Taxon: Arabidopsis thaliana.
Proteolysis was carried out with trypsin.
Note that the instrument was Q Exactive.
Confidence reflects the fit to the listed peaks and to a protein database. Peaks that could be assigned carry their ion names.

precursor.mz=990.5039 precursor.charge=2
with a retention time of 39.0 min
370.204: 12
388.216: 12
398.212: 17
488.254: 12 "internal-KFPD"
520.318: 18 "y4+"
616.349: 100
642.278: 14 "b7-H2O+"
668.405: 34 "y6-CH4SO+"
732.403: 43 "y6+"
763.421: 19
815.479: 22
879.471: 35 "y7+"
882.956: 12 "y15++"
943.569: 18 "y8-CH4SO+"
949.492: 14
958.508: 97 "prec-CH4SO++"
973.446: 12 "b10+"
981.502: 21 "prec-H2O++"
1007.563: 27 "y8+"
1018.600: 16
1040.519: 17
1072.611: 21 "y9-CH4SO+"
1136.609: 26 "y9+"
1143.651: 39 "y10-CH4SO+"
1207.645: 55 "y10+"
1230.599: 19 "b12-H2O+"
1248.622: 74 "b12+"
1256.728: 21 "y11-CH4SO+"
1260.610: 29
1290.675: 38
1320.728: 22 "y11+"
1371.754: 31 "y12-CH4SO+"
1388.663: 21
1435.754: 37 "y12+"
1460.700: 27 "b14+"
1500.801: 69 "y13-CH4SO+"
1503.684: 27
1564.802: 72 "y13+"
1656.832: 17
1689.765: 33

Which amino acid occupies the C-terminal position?
K (lysine).

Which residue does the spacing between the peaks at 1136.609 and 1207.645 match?
The observed gap, 71.036, agrees with the residue mass of alanine (A), 71.037.

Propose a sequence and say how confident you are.
GGTSIEDLAEKFPDM[Oxidation]IIK
Chance of being right: 0.99

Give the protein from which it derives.
Succinate--CoA ligase [ADP-forming] subunit beta, mitochondrial (At2g20420, O82662), residues 163 to 180 (shared; other genes: 2).